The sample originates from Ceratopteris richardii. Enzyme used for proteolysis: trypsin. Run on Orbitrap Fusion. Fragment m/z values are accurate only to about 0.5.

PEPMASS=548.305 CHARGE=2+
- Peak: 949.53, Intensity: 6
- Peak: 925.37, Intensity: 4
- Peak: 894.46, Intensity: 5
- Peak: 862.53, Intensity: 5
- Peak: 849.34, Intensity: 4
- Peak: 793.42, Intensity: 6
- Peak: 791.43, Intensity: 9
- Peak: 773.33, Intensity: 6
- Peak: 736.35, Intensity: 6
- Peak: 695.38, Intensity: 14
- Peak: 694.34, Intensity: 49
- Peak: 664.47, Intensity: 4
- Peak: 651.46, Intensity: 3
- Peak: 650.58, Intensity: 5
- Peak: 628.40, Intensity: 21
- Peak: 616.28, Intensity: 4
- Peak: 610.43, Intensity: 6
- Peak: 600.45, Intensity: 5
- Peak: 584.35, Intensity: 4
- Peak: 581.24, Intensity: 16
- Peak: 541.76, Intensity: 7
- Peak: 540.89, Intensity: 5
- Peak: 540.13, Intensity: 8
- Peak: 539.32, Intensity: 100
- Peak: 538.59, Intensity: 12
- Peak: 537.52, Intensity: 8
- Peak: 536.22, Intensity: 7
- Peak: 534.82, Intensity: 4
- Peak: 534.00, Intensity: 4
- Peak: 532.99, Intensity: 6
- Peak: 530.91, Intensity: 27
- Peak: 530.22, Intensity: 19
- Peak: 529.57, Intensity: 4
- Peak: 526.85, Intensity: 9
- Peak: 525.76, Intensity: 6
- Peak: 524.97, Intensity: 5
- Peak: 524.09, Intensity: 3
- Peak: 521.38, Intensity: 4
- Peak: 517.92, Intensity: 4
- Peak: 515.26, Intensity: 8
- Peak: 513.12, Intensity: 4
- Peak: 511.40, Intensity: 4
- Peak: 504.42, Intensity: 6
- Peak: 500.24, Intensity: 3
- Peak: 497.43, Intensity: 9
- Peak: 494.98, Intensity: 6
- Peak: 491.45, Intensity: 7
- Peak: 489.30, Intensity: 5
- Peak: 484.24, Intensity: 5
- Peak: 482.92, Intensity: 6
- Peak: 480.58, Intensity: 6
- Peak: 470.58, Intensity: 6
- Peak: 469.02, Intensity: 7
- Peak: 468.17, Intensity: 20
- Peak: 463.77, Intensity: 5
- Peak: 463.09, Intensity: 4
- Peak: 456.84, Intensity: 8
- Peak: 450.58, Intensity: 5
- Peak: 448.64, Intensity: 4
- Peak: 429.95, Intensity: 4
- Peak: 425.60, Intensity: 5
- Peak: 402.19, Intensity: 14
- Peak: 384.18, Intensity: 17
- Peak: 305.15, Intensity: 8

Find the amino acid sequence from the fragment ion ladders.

The precursor at m/z 548.305 with charge 2+ has a neutral mass of 1094.595 Da.

Series: y; read from: C-terminus; start: water plus a proton (19.018):
y(n) 305.15: +286.13 = an open gap
y(n) 468.17: +163.02 = Y
y(n) 581.24: +113.07 = L/I
y(n) 694.34: +113.10 = L/I
y(n) 793.42: +99.08 = V
y(n) 894.46: +101.04 = T
Gap from the last y ion to MH+: 201.14 = a gap (could be N + S, in either order)

From the N-terminus, the b series, with one proton (1.007) as its origin:
b(n) 402.19: +401.18 = an open gap
b(n) 515.26: +113.07 = L/I
b(n) 628.40: +113.14 = L/I
b(n) 791.43: +163.03 = Y
b(n) 862.53: +71.10 = A
b(n) 949.53: +87.00 = S
From the final b ion to the whole peptide (MH+ minus water): 128.06 = K/Q

Together the steps give [201.14]TVLLYAS(K/Q), with each open stretch written as its mass. L stands for leucine or isoleucine, which have the same mass.

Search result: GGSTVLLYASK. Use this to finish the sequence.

The gap of 201.14 is GGS, calculated 201.075.
Calculated mass 1094.597 Da; observed 1094.595 Da.

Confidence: very strong, 99%
Ion assignments: precursor-H2O^2+ (539.32), y6 (694.34), b7 (628.40), y4 (468.17), b5-H2O (384.18), y5 (581.24), b5 (402.19), y6 M+1 (695.38), b8 (791.43), y3 (305.15), b6 (515.26), y4 M+1 (469.02), y7 (793.42), b8-H2O (773.33), b10 (949.53), b9 (862.53), y8 (894.46)